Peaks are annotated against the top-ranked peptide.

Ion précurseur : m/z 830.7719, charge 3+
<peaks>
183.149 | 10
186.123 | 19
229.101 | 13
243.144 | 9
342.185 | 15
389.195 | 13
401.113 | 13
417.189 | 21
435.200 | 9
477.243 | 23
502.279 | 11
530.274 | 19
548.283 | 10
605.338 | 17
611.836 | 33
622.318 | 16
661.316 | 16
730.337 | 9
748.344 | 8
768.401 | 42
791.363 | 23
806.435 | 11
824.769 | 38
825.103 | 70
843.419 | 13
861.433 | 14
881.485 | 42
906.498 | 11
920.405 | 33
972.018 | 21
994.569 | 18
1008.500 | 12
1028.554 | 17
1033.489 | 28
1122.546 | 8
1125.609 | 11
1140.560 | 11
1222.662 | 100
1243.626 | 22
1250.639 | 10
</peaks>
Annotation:
- GK internal, 186.123
- PM internal, 229.101
- GGK internal, 243.144
- PMI internal, 342.185
- b4-H2O, 417.189
- b4, 435.200
- y5, 477.243
- b5-H2O, 530.274
- b5, 548.283
- y6, 605.338
- y11 2+, 611.836
- b6-H2O, 661.316
- b7-H2O, 748.344
- y7, 768.401
- y15 2+, 806.435
- precursor-H2O 3+, 824.769
- precursor-NH3 3+, 825.103
- b8-H2O, 861.433
- y8, 881.485
- y17 2+, 906.498
- y18 2+, 972.018
- y9, 994.569
- b9-H2O, 1008.500
- y19 2+, 1028.554
- b11-H2O, 1122.546
- y10, 1125.609
- b11, 1140.560
- y11, 1222.662
- b12-H2O, 1250.639
Ranking:
1) EPAHLMSLFGGKPMIIYKGGTSR, probability 99%
PTMs: none | Precursor mass error: +0.6 ppm | Matched intensity: 77% | Cleavages seen: 12 of 22 | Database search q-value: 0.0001 | Order not shown by the fragments: E1-H4, S7-L8, F9-G11, G19-R23

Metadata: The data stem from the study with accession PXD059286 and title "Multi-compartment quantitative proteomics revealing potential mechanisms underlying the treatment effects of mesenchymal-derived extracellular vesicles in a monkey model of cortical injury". The sample under study is from Macaca mulatta. Sample conditions: material: depleted plasma; health: cortical injury of primary motor cortex; time: 14 days after injury (before second infusion). Enzymatic digestion was performed using trypsin. Instrument: Orbitrap Fusion Lumos, HCD.